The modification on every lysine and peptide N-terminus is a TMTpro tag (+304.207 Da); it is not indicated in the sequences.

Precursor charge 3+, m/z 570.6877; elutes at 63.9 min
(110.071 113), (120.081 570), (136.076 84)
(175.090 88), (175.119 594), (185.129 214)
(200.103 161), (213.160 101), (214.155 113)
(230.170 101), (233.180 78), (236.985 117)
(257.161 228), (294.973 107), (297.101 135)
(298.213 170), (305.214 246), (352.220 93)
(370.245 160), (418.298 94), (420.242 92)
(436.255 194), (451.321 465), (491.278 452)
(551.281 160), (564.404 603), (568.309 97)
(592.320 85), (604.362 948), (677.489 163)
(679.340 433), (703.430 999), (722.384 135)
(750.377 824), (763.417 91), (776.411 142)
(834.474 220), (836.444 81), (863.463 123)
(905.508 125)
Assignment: DALVMAQILK
Probability: 0.99
Modified residues: only the fixed ones | Theoretical neutral mass: 1709.0407 Da | Precursor mass error: +0.4 ppm | Explained intensity: 48% | Backbone bonds with an ion: 9 of 9 | Protein: Transcription initiation factor TFIID subunit 9B (TAF9B, Q9HBM6) | Position in protein: 15-24 | Taxon: Homo sapiens
Assignments:
(110.071 113) = n/a, (120.081 570) = n/a, (136.076 84) = n/a
(175.090 88) = n/a, (175.119 594) = n/a, (185.129 214) = internal AL
(200.103 161) = internal AQ, (213.160 101) = internal LV, (214.155 113) = n/a
(230.170 101) = n/a, (233.180 78) = n/a, (236.985 117) = n/a
(257.161 228) = n/a, (294.973 107) = n/a, (297.101 135) = n/a
(298.213 170) = n/a, (305.214 246) = tag ion, (352.220 93) = n/a
(370.245 160) = n/a, (418.298 94) = n/a, (420.242 92) = b1
(436.255 194) = n/a, (451.321 465) = y1, (491.278 452) = b2
(551.281 160) = n/a, (564.404 603) = y2, (568.309 97) = n/a
(592.320 85) = n/a, (604.362 948) = b3, (677.489 163) = y3
(679.340 433) = n/a, (703.430 999) = b4, (722.384 135) = n/a
(750.377 824) = n/a, (763.417 91) = n/a, (776.411 142) = n/a
(834.474 220) = b5, (836.444 81) = n/a, (863.463 123) = n/a
(905.508 125) = b6

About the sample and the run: Sample source (organism): Homo sapiens. Recorded for this sample: strain: LNCaP; material: nuclear lysate. The protease here was trypsin. The mass spectrometer used was Orbitrap Exploris 480, with HCD as the fragmentation method.